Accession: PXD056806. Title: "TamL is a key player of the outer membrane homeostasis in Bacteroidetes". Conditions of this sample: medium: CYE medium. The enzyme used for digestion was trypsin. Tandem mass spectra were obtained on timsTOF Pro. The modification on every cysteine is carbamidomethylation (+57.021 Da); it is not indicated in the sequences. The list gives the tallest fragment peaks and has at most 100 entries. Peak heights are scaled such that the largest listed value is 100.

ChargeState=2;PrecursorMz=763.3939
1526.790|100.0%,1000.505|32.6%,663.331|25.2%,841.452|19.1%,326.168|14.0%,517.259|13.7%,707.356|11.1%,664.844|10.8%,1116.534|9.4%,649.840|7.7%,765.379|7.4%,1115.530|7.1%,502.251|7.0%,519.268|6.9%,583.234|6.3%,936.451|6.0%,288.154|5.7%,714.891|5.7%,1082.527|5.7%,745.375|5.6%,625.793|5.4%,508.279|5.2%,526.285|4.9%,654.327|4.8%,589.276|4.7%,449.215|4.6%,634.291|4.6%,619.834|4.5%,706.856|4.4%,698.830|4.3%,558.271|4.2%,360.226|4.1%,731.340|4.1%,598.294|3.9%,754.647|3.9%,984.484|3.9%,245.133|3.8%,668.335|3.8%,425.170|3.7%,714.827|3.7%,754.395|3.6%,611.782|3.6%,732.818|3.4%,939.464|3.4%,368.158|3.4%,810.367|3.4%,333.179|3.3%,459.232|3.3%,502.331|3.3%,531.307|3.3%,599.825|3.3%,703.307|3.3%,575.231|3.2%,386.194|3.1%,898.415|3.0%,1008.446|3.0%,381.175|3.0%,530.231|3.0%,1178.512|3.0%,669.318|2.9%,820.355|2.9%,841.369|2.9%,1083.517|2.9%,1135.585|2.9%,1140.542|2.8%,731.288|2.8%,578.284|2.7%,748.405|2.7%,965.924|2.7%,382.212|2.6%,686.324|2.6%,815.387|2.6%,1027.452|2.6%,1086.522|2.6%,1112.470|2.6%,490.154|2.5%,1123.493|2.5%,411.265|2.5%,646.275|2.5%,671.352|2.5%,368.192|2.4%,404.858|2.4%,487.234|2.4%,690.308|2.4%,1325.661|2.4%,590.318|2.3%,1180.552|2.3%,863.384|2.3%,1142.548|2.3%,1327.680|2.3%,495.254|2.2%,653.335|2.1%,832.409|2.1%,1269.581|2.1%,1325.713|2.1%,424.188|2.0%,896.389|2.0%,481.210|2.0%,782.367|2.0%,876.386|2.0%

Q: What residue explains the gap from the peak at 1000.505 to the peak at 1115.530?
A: With a residue mass of 115.027, aspartate (D) matches the gap of 115.025.

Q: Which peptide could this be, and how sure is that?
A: {"LSPLDPAQNTEVNK": 0.99}

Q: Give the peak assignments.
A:
y9	1000.505
y12++	663.331
y10 13C	1116.534
y10	1115.530
b5-H2O	508.279
b5	526.285
y12-H2O++	654.327
y13++	706.856
y10++	558.271
y3	360.226
parent-H2O++	754.395
y7-NH3	815.387
b4	411.265
y12	1325.661
y5	590.318
y7	832.409
Apparently also in the isolation window: GAGAQGFSGFQPSDAK, charge 2, m/z 762.86; its peaks: y3 333.179, y5 517.259, b7 589.276, b11 1008.446, y10 1083.517